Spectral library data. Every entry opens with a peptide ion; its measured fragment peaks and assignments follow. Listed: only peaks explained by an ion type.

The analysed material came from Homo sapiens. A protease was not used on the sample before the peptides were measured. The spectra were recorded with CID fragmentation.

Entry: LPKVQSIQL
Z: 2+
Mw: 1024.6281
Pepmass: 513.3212
peak_mz: [766.483, 456.779, 447.774, 242.150, 566.366, 260.160, 439.260, 438.769, 243.134, 815.498, 894.545, 438.306, 329.182, 339.240, 653.398, 687.404, 912.555, 460.277, 748.473, 374.741, 588.335, 201.123, 173.128, 183.149, 549.339, 749.461]
RelativeIntensity: [1000, 581, 567, 419, 390, 283, 282, 234, 208, 180, 115, 113, 97, 84, 79, 74, 72, 67, 67, 59, 58, 51, 50, 46, 30, 26]
label: ["b7", "y8++", "b8++", "y2-H2O", "b5", "y2", "b8-NH3++", "b8-H2O++", "y2-NH3", "y7", "b8", "b4", "internal-QSI", "b3", "b6", "y6", "y8", "y4", "b7-H2O", "b7-H2O++", "y5", "internal-SI", "internal-SI-CO", "a2", "b5-NH3", "b7-NH3"]
Chance of being right: 0.99

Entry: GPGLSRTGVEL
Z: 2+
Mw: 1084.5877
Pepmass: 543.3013
peak_mz: [761.415, 477.754, 825.458, 468.748, 243.134, 297.191, 568.321, 674.385, 931.521, 726.391, 325.187, 518.284, 669.367, 212.103]
RelativeIntensity: [1000, 922, 908, 481, 398, 377, 195, 179, 179, 85, 82, 81, 80, 80]
label: ["y7", "b10++", "b9", "b10-H2O++", "y2-H2O", "a4", "b6", "y6", "y9", "b8", "b4", "y5", "b7", "b3"]
Chance of being right: 0.99

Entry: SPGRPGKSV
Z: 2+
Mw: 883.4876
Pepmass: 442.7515
peak_mz: [384.211, 680.384, 340.695, 399.236, 398.214, 700.409, 487.287, 205.118, 350.708, 157.097, 375.205, 187.108, 283.176, 469.278, 185.092, 643.390, 331.690, 552.289, 224.103, 662.378, 390.231]
RelativeIntensity: [1000, 968, 701, 552, 496, 427, 393, 342, 224, 153, 136, 115, 103, 99, 96, 96, 73, 36, 35, 34, 30]
label: ["b8++", "b7", "b7++", "y8++", "b4", "y7", "y5", "y2", "y7++", "a2", "b8-H2O++", "y2-H2O", "internal-PGK", "y5-H2O", "b2", "y6", "b7-H2O++", "b6", "b3-H2O", "b7-H2O", "y4"]
Chance of being right: 0.99